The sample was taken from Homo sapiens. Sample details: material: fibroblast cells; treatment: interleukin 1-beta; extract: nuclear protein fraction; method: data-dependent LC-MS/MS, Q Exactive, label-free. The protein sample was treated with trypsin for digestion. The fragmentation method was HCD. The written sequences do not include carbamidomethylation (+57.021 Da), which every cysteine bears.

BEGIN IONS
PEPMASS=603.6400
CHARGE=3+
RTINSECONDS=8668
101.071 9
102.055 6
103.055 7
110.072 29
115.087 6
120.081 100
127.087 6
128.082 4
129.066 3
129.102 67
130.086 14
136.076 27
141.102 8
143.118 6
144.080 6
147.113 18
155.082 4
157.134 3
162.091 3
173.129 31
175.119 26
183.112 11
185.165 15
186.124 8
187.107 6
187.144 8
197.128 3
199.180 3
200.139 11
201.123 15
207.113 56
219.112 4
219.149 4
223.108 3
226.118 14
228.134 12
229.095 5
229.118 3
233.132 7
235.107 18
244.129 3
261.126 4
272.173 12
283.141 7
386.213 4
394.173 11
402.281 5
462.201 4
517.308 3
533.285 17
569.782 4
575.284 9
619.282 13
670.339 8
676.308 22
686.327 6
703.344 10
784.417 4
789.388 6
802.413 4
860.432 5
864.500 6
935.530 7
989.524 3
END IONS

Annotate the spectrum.
m/z 147.113: y1 +K
m/z 394.173: y3 +CS
m/z 619.282: y5 +PQ
m/z 676.308: y6 +G
m/z 789.388: y7 +I
m/z 860.432: y8 +A
m/z 261.126: b2 +M[Oxidation]I
m/z 462.201: b4 +SN
m/z 575.284: b5 +L
m/z 703.344: b6 +Q
m/z 802.413: b7 +V
m/z 129.102: y1-H2O
m/z 130.086: y1-NH3
m/z 197.128: b2-CH4SO
m/z 233.132: a2
m/z 283.141: int. GPQ
m/z 101.071: imm Q
m/z 120.081: imm F

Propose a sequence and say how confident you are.
M[Oxidation]ISNLQVFAIGPQCSK
Chance of being right: 0.99
Competing matches: n/a

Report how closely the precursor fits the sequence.
Calculation gives m/z 603.6393, hence an error of +1.2 ppm.

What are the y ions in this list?
y1, y3, y5, y6, y7 and y8.

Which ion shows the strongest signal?
m/z: 120.081 | Ion: imm F | Description: the immonium ion of phenylalanine

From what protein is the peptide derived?
C-X-C motif chemokine 5 (CXCL5, P42830), residues 62 to 77.